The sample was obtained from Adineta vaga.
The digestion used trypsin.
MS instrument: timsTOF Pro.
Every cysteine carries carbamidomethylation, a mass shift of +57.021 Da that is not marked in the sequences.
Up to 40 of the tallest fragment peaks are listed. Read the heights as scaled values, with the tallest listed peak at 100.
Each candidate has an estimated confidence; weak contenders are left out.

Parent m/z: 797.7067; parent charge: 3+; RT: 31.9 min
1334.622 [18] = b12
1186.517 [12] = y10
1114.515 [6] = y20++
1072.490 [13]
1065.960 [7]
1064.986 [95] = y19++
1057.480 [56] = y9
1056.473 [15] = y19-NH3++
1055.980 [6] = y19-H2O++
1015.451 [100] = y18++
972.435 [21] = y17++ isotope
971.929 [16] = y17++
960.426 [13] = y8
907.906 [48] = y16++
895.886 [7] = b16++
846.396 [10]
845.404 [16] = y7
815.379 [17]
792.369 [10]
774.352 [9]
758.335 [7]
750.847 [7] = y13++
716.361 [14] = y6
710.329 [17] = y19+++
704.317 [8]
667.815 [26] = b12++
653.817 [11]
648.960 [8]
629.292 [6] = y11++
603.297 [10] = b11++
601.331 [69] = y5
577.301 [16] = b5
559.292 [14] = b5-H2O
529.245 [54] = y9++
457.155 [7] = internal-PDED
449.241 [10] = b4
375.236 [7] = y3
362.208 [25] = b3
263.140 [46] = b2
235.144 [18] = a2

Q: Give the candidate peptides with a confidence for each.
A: YVVSQGEQDKAEPDEDPEVTR
Probability: 0.99